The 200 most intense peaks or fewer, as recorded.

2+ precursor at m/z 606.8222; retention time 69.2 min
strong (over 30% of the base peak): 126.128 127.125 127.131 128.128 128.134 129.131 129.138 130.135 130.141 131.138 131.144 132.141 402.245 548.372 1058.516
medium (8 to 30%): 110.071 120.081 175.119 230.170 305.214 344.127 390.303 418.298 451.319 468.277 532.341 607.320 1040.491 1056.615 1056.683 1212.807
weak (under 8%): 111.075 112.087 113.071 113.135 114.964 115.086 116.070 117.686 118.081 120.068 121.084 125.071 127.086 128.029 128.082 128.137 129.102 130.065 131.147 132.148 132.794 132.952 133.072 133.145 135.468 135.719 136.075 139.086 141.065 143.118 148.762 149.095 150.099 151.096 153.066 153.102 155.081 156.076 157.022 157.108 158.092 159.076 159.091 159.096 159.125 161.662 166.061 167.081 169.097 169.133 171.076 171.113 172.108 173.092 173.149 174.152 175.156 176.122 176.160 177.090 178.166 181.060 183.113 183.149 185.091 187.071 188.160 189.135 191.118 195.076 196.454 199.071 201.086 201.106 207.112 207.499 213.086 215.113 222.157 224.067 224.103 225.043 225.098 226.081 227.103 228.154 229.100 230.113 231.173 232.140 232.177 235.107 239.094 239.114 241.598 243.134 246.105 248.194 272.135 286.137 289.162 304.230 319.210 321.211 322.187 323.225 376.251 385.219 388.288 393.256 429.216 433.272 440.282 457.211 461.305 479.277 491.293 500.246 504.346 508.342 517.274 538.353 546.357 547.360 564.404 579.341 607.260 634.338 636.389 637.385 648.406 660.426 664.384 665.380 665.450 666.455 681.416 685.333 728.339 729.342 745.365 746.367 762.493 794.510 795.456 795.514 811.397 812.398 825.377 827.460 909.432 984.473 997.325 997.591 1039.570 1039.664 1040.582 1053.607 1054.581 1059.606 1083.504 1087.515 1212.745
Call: (+304.21)-YPMDLGGR, 99%
Mods: a TMTpro tag on the N-terminus; Molecular formula: C47[13C]7H86N12[15N]2O15S; Monoisotopic mass: 1211.6293 Da; Bond coverage: 6 of 7; Precursor neutral mass: 1211.630 Da; Order taken from the database: P2-M3
Peaks accounted for: [(112.087, "immonium R-NH3"), (126.128, "tag reporter"), (127.125, "tag reporter"), (127.131, "tag reporter"), (128.128, "tag reporter"), (128.134, "tag reporter"), (128.137, "tag reporter"), (129.131, "tag reporter"), (129.138, "tag reporter"), (130.135, "tag reporter"), (130.141, "tag reporter"), (131.138, "tag reporter"), (131.144, "tag reporter"), (131.147, "tag reporter"), (132.141, "tag reporter"), (132.148, "tag reporter"), (133.145, "tag reporter"), (136.075, "immonium Y"), (157.108, "y_1-H2O"), (158.092, "y_1-NH3"), (159.096, "y_1-NH3 isotope"), (175.119, "y_1"), (176.122, "y_1 isotope"), (215.113, "y_2-NH3"), (232.140, "y_2"), (272.135, "y_3-NH3"), (286.137, "int DLG"), (289.162, "y_3"), (305.214, "cleaved tag"), (344.127, "int PMD"), (385.219, "y_4-NH3"), (402.245, "y_4"), (440.282, "a_1"), (457.211, "int PMDL"), (468.277, "b_1"), (500.246, "y_5-NH3"), (517.274, "y_5"), (728.339, "y_7-NH3"), (745.365, "y_7"), (811.397, "b_4")]

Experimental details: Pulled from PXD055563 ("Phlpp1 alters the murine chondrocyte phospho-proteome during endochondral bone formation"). The sample material stems from Mus musculus. The sample: material: chondrocytes; extract: total protein (unenriched); fraction: 05. The proteins had been digested by trypsin. Acquisition instrument: Orbitrap Fusion Lumos.